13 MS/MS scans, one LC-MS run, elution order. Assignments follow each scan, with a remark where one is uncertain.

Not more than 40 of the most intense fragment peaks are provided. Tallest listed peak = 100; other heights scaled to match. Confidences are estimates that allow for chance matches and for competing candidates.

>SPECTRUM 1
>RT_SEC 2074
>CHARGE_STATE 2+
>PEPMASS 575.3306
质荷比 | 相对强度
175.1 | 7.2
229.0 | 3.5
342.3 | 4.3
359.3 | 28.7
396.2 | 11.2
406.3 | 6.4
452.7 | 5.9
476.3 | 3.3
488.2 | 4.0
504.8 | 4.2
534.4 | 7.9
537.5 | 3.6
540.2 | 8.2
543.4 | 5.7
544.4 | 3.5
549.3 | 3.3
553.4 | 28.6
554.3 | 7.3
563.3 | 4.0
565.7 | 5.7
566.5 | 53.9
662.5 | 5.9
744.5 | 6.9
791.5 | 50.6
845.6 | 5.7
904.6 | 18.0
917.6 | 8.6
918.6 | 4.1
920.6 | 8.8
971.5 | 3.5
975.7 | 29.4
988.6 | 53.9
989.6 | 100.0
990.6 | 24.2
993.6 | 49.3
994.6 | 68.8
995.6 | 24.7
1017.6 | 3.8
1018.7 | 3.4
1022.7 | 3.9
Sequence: [TMTpro]-TQQELAR - fairly high, 90%
Calculated mass: 1148.6474 Da
Explained intensity: 32%
Backbone bonds with an ion: 6 of 6
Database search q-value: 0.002
Protein: DNA alkylation repair protein (DEJ48_22610, A0A5P2C8Y3)
Explained peaks:
ion	m/z
y1	175.1
y3-NH3	342.3
y3	359.3
b1	406.3
b2	534.4
parent-H2O 2+	566.5
b3	662.5
y6	744.5
b4	791.5
b5	904.6
b6	975.7

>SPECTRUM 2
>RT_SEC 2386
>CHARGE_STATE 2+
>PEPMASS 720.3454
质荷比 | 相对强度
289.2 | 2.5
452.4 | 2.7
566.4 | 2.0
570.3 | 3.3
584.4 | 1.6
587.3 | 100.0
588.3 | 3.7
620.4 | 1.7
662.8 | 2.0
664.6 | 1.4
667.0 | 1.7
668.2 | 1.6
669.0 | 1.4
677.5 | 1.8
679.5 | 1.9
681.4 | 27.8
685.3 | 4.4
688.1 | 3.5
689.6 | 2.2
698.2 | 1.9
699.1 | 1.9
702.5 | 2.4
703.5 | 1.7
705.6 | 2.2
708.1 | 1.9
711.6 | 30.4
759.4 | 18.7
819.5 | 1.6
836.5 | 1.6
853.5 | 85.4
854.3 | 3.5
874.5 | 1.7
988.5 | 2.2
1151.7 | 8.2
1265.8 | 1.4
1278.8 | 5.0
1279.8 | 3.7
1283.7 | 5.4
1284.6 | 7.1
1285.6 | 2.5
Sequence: [TMTpro]-FNDGDPSNNR - high, 98%
Calculated mass: 1438.6762 Da
Explained intensity: 83%
Backbone bonds with an ion: 6 of 9
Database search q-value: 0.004
Protein: Alpha-amylase (DEJ46_03290, A0A5P2AL11)
Explained peaks:
ion	m/z
y2	289.2
b1	452.4
b2	566.4
y5-NH3	570.3
y5	587.3
y5 isotope	588.3
b3	681.4
y6-NH3	685.3
y6	702.5
parent-H2O 2+	711.6
y7	759.4
b5	853.5
b5 isotope	854.3
y9	988.5
b8	1151.7

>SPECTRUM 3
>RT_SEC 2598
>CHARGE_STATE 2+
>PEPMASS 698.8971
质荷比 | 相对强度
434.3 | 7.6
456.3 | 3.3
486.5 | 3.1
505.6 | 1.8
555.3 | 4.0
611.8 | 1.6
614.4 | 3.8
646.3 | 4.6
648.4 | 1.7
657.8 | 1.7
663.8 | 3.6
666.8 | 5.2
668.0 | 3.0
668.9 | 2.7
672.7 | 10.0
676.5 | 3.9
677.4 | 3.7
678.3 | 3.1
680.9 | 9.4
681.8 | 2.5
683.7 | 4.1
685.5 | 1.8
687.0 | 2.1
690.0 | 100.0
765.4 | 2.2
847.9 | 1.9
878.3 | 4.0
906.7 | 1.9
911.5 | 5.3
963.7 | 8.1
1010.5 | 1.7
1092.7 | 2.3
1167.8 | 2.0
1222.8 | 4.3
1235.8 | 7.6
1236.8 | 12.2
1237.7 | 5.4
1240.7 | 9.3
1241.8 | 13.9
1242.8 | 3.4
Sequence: [TMTpro]-EGPHGEVVLR - fairly high, 85%; alternatively another sequence or form - very low, 15%
Calculated mass: 1395.7795 Da
Explained intensity: 48%
Backbone bonds with an ion: 4 of 9
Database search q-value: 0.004
Protein: Spermidine synthase (DEJ47_26090, A0A5P2BH66)
Explained peaks:
ion	m/z
b1	434.3
y4	486.5
parent-H2O 2+	690.0
b6	911.5
y9	963.7
b7	1010.5
b8-NH3	1092.7
b9	1222.8

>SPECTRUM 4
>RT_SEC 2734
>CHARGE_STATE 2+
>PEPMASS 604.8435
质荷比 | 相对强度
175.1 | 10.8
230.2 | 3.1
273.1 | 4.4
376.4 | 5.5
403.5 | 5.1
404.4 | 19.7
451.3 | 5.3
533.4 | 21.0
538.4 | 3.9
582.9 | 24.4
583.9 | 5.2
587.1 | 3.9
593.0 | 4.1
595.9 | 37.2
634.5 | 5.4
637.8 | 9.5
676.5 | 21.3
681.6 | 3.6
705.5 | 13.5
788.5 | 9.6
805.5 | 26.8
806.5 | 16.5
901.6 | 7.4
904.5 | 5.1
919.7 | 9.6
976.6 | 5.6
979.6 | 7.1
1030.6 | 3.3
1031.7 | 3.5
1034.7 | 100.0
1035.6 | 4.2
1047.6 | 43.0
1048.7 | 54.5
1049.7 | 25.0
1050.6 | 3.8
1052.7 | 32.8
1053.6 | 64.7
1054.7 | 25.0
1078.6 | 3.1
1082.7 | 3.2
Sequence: [TMTpro]-VETATIDR - fairly high, 95%
Calculated mass: 1207.6733 Da
Explained intensity: 45%
Backbone bonds with an ion: 6 of 7
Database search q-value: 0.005
Protein: Elongation factor P (efp, A0A5P2AZ17)
Explained peaks:
ion	m/z
y1	175.1
y2-NH3	273.1
a1	376.4
b1	404.4
b2	533.4
parent-H2O 2+	595.9
b3	634.5
y6	676.5
b4	705.5
b5-H2O	788.5
y7	805.5
b6-H2O	901.6
b6	919.7
b7	1034.7
b7 isotope	1035.6

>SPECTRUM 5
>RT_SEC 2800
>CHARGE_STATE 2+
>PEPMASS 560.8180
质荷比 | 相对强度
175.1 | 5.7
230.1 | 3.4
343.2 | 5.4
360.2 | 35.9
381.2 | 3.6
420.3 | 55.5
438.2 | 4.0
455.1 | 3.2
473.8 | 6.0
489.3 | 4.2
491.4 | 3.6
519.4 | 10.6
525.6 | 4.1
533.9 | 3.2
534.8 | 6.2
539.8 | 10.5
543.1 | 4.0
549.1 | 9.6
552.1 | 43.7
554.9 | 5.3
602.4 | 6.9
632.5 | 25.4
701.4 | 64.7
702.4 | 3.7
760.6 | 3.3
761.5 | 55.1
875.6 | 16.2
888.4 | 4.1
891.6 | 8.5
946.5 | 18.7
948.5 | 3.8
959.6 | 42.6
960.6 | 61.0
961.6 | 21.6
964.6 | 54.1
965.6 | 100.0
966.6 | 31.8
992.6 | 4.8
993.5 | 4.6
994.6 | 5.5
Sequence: [TMTpro]-DVLENAR - fairly high, 90%
Calculated mass: 1119.6209 Da
Explained intensity: 47%
Backbone bonds with an ion: 6 of 6
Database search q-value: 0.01
Protein: Exodeoxyribonuclease 7 large subunit (xseA, A0A5P2DUS0)
Explained peaks:
ion	m/z
y1	175.1
y3-NH3	343.2
y3	360.2
b1	420.3
y4	489.3
a2	491.4
b2	519.4
parent-H2O 2+	552.1
y5	602.4
b3	632.5
y6	701.4
y6 isotope	702.4
b4	761.5
b5	875.6
b6	946.5

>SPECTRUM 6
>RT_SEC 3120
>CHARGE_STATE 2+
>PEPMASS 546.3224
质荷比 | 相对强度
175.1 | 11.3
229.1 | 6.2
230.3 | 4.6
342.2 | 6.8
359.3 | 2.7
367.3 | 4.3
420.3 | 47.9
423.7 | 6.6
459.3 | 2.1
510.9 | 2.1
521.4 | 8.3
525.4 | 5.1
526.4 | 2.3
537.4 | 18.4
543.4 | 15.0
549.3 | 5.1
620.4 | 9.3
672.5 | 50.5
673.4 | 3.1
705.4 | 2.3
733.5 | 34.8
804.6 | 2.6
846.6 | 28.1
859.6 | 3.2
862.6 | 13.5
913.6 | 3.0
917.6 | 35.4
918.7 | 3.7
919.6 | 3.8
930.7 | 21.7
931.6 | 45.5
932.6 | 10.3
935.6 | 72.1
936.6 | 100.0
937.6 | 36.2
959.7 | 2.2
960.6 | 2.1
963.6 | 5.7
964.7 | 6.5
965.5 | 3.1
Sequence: [TMTpro]-DEALLAR - fairly high, 90%
Calculated mass: 1090.6307 Da
Explained intensity: 45%
Backbone bonds with an ion: 6 of 6
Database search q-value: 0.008
Explained peaks:
ion	m/z
y1	175.1
y2-NH3	229.1
y3-NH3	342.2
y3	359.3
b1	420.3
a2	521.4
parent-H2O 2+	537.4
y5	543.4
b2	549.3
b3	620.4
y6	672.5
y6 isotope	673.4
a4	705.4
b4	733.5
b5	846.6
b6	917.6
b6 isotope	918.7

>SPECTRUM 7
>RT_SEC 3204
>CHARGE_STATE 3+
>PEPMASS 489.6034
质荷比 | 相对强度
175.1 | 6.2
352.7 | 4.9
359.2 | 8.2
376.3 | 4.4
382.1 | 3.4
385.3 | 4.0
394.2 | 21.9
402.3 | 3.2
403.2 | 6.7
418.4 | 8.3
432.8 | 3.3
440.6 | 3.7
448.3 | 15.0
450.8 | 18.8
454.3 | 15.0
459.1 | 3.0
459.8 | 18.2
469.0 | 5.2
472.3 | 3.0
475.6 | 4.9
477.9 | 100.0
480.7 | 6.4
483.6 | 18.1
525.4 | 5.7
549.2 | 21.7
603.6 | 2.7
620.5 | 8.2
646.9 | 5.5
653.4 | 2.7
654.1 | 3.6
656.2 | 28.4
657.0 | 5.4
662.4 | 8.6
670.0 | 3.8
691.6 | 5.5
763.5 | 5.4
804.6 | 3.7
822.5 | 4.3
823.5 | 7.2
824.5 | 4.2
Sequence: [TMTpro]-VAQTTLMNER - high, 98%
Calculated mass: 1465.7884 Da
Explained intensity: 30%
Backbone bonds with an ion: 6 of 9
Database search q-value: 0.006
Explained peaks:
ion	m/z
y1	175.1
a1	376.3
b5-H2O 2+	394.2
y3	418.4
y7 2+	432.8
b6-H2O 2+	450.8
b6 2+	459.8
b7 2+	525.4
y4	549.2
b3	603.6
y5	662.4
y6	763.5

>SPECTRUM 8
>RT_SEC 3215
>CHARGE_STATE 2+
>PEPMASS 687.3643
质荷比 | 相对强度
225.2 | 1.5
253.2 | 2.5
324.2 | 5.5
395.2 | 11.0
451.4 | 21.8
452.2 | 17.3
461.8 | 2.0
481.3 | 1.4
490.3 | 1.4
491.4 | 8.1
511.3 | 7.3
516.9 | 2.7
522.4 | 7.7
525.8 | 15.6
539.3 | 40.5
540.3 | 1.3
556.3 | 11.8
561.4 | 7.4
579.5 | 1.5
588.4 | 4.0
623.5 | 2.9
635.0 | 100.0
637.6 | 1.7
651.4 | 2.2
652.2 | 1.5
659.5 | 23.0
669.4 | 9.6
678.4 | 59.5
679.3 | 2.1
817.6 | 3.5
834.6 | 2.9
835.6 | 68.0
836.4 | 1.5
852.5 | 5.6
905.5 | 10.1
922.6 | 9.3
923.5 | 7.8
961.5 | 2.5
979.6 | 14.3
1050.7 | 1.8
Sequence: [TMTpro]-M[Oxidation]SPTWYLR - low, 45%; alternatively another sequence or form - low, 55%
Explained peaks:
ion	m/z
y3	451.4
a2	511.3
b2	539.3
b2 isotope	540.3
parent-H2O 2+	678.4
y6-H2O	817.6
y6	835.6
y6 isotope	836.4
b5-H2O or y7-NH3	905.5
y7	922.6
b5	923.5

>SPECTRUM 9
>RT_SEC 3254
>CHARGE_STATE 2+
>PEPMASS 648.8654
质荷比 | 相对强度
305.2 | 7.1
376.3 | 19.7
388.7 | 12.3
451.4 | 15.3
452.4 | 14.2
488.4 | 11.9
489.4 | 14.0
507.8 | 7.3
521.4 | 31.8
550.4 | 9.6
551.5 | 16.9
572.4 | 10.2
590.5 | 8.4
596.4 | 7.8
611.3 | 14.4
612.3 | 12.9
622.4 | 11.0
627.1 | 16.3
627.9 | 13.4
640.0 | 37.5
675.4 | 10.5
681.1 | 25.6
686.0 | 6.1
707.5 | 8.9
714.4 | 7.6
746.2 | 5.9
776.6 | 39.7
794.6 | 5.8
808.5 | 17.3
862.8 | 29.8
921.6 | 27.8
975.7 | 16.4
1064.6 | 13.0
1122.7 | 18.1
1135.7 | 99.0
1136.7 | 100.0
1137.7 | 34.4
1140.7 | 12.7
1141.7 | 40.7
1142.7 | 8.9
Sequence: [TMTpro]-ALTGEQAFR - fairly high, 90%
Calculated mass: 1295.7158 Da
Explained intensity: 31%
Backbone bonds with an ion: 6 of 8
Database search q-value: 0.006
Protein: glutaryl-CoA dehydrogenase (ETF) (DEJ46_36120, A0A5P2B2A6)
Explained peaks:
ion	m/z
y2-NH3	305.2
b1 or y3-NH3	376.3
b2	489.4
y4	521.4
b3-H2O	572.4
b3	590.5
parent-H2O 2+	640.0
y6	707.5
b5	776.6
y7	808.5
y8	921.6
b7	975.7
b8	1122.7

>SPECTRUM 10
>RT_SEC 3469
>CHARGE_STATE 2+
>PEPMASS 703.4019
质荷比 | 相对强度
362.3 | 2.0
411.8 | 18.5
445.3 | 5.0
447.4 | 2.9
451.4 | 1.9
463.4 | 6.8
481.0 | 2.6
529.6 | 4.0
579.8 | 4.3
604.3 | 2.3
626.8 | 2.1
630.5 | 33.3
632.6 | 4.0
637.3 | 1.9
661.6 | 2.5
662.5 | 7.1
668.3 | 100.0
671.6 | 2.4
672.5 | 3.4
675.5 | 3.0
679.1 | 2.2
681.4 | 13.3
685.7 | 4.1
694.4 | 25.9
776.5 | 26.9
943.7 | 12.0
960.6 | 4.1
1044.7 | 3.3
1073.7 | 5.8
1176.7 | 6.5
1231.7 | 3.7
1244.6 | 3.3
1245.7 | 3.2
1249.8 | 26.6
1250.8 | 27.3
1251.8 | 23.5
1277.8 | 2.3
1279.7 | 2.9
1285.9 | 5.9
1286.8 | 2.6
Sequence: unassigned

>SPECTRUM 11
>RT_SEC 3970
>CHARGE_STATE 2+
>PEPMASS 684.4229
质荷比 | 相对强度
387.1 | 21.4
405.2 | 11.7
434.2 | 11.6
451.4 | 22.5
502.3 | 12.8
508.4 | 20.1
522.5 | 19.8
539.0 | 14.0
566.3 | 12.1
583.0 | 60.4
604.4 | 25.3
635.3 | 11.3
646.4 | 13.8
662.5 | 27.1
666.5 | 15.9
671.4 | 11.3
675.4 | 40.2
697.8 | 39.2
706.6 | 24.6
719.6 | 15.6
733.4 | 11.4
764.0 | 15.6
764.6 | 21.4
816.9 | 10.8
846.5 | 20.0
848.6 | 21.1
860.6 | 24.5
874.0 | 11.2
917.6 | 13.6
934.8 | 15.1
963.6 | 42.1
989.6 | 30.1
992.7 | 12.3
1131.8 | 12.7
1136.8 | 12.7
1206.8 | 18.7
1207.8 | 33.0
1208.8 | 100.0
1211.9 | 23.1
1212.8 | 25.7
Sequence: [TMTpro]-ALDELAK[TMTpro] - low, 55%; alternatively [TMTpro]-LGEELAK[TMTpro] - very low, 15%; alternatively another sequence or form - very low, 30%
The evidence is split between these peptides.
Explained peaks (best match):
ion	m/z
y1	451.4
y2	522.5
b3	604.4
parent-H2O 2+	675.4
b4	733.4
y4	764.6
b5	846.5
b6	917.6
y6	992.7

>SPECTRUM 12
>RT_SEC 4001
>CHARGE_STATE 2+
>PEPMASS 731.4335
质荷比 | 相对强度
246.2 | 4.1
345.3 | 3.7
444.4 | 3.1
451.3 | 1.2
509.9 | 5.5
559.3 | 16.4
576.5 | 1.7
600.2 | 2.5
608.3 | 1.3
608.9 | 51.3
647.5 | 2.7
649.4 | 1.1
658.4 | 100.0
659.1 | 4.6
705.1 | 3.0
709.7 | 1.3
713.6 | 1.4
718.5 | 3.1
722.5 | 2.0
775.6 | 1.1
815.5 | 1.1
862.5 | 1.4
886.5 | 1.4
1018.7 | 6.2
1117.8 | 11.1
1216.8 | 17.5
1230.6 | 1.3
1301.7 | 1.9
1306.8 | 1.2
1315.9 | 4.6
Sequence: unknown

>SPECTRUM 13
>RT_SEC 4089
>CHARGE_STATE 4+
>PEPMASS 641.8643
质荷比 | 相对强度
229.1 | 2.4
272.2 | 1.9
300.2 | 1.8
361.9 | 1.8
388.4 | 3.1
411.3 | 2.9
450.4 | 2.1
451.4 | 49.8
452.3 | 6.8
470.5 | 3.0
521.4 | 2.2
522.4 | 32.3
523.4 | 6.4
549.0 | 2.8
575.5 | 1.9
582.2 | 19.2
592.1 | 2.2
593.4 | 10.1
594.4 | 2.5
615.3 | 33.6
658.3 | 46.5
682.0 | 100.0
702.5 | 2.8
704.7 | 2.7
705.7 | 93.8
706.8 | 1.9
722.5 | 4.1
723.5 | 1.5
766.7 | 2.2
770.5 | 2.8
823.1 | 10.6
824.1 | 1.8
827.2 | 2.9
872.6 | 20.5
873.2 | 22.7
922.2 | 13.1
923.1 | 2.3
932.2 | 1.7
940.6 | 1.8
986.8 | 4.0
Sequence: [TMTpro]-AVVQPGGSMRDELVVEAAK[TMTpro] - high, 99%
Calculated mass: 2563.4289 Da
Explained intensity: 36%
Backbone bonds with an ion: 9 of 18
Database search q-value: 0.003
Protein: Bifunctional purine biosynthesis protein PurH (purH, A0A5P2AQ14)
Explained peaks:
ion	m/z
y5 2+	411.3
y1	451.4
y1 isotope	452.3
y2	522.4
y2 isotope	523.4
y8 2+	582.2
y3	593.4
y3 isotope	594.4
b4	702.5
y4	722.5
y4 isotope	723.5
b12 2+	766.7
b13 2+	823.1
b14 2+	872.6
b15 2+	922.2
b16 2+	986.8

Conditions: Species sampled: Streptomyces venezuelae. Conditions of this sample: strain: NRRL B-65442; material: mycelium from agar colonies; time: 5 days; mixed channels: wild type and mtrA deletion, each on MYM agar and R2YE agar; genome: NZ_CP018074.1. Proteolysis: trypsin. Mass spectrometer: Orbitrap Eclipse. Fragmentation method: CID. Low-resolution MS/MS; allow 0.5 m/z on fragment masses.